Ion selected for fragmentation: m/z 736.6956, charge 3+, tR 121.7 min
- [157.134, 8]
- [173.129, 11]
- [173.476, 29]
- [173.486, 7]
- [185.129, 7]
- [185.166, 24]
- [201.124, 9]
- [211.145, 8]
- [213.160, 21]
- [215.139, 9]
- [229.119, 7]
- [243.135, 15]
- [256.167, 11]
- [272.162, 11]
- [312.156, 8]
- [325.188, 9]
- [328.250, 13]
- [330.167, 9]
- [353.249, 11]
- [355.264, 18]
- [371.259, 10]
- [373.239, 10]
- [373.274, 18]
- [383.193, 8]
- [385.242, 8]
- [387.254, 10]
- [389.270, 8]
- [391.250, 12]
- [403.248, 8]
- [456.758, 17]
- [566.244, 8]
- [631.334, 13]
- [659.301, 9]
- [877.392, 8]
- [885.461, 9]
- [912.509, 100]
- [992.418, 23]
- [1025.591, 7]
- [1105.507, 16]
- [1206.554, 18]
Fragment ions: none
Top candidate: none found

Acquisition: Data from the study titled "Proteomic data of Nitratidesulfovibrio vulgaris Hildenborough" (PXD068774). The material is from Nitratidesulfovibrio vulgaris str. Hildenborough. Sample conditions: strain: Hildenborough DSM 644; material: whole cell pellet; treatment: no sulfamethoxazole; dose: 0 µM; medium: hydrogen, acetate, sulfate; time: day 31, late stationary phase; extract: tryptic digest of crude extract. Digest: trypsin. Instrument: Orbitrap Fusion; fragmentation: HCD.